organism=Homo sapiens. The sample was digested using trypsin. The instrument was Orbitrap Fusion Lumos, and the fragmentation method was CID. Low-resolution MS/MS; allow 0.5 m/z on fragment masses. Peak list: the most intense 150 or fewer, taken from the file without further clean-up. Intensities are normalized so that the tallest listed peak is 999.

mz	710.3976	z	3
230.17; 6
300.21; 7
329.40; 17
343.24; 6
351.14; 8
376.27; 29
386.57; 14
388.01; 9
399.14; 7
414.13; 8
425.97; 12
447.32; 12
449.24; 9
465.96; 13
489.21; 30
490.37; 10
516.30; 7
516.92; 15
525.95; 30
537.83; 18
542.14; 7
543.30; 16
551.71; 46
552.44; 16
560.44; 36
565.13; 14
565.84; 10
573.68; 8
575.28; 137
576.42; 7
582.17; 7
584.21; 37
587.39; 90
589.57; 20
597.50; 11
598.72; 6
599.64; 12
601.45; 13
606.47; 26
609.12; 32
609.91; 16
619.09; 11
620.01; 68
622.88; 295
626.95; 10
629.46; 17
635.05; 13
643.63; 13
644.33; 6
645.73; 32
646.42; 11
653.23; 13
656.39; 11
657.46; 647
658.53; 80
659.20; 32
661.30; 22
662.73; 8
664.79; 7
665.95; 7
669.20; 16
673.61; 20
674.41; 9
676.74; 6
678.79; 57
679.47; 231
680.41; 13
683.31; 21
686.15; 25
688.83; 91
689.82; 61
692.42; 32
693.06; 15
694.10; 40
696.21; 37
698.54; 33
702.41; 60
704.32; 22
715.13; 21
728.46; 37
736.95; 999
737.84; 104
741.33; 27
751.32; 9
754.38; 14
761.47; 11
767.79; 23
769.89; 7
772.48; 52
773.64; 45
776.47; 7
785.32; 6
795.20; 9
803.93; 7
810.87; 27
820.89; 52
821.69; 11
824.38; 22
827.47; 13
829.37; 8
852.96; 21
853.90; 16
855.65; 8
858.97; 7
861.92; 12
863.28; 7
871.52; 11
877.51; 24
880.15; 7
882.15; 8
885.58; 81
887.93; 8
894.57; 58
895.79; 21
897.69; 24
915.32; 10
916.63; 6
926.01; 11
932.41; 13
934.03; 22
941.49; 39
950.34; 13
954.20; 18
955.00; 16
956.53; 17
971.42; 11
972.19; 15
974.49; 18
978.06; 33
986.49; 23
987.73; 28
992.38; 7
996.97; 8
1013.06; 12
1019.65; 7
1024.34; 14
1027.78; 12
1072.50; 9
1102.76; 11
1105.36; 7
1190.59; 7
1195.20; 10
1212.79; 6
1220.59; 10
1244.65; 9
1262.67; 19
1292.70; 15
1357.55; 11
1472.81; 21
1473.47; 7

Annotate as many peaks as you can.
y1 (376.27), y3 (560.44), y4 (657.46), y5 (772.48), y6 (885.58), b7++ (551.71), b8++ (587.39), b9++ (622.88), b10++ (679.47), b11 (1472.81), b11++ (736.95), b13++ (820.89), b14++ (877.51), y4 isotope (658.53)

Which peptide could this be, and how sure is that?
1) [TMT6plex]-REMEAQQAALDPALK[TMT6plex], probability 99%